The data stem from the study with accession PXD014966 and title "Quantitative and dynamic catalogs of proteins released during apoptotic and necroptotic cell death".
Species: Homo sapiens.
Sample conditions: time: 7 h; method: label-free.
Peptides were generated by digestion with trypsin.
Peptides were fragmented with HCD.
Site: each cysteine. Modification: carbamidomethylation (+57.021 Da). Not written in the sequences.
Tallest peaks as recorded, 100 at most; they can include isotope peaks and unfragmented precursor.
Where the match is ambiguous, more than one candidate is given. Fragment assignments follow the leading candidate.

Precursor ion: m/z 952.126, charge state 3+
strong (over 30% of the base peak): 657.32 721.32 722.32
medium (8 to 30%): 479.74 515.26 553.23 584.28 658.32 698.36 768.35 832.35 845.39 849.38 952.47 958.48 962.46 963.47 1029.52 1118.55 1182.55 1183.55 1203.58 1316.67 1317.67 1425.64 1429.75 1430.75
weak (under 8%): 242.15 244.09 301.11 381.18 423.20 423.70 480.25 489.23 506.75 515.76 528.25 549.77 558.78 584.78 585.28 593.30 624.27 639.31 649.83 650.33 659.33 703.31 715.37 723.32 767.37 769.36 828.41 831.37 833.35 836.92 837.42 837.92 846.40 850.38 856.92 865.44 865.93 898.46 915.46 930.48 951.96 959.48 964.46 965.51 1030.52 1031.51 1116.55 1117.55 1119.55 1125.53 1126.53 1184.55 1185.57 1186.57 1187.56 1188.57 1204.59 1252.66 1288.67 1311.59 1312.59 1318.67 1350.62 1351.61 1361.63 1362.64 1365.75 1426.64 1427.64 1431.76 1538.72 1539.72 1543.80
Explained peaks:
381.18	y3+
553.23	y5+
624.27	y6+
721.32	y7+
849.38	y8+
962.46	y9+
1125.53	y10+
1182.55	y11+
1311.59	y12+
1425.64	y13+
1538.72	y14+
528.25	b4+
585.28	b5+
698.36	b6+
845.39	b7+
423.20	b7++
958.48	b8+
479.74	b8++
1029.52	b9+
515.26	b9++
1116.55	b10+
558.78	b10++
1203.58	b11+
1316.67	b12+
1429.75	b13+
1543.80	b14+
836.92	b15++
865.44	b16++
489.23	y5-CH4SO+
657.32	y7-CH4SO+
703.31	y7-H2O+
831.37	y8-H2O+
832.35	y8-NH3+
898.46	y9-CH4SO+
1118.55	y11-CH4SO+
1361.63	y13-CH4SO+
965.51	b9-CH4SO+
506.75	b9-NH3++
549.77	b10-H2O++
1185.57	b11-H2O+
1252.66	b12-CH4SO+
649.83	b12-H2O++
1365.75	b13-CH4SO+
828.41	b15-NH3++
856.92	b16-NH3++
930.48	a8+
1288.67	a12+
242.15	int LQ
244.09	int NE
301.11	int NEG
423.70	b7++ iso1
480.25	b8++ iso1
515.76	b9++ iso1
650.33	b12-H2O++ iso1
658.32	y7-CH4SO+ iso1
659.33	y7-CH4SO+ iso2
722.32	y7+ iso1
723.32	y7+ iso2
833.35	y8-NH3+ iso1
837.42	b15++ iso1
837.92	b15++ iso2
846.40	b7+ iso1
850.38	y8+ iso1
865.93	b16++ iso1
959.48	b8+ iso1
963.47	y9+ iso1
964.46	y9+ iso2
1030.52	b9+ iso1
1031.51	b9+ iso2
1117.55	b10+ iso1
1119.55	y11-CH4SO+ iso1
1126.53	y10+ iso1
1183.55	y11+ iso1
1184.55	y11+ iso2
1186.57	b11-H2O+ iso1
1204.59	b11+ iso1
1312.59	y12+ iso1
1317.67	b12+ iso1
1318.67	b12+ iso2
1362.64	y13-CH4SO+ iso1
1426.64	y13+ iso1
1427.64	y13+ iso2
1430.75	b13+ iso1
1431.76	b13+ iso2
1539.72	y14+ iso1
Best match: NRQEGLM[Oxidation]IASSLLNEGYLQPAGDM[Oxidation]SK
How sure: 0.99
PTMs: oxidation on M7 and oxidation on M24
Calculated mass: 2853.3637 Da
Intensity explained: 91%
Bond coverage: 19 of 25
Organism: Homo sapiens
Precursor neutral mass: 2853.356 Da
Residues the ladder does not order: N1-E4, G22-D23, M24-K26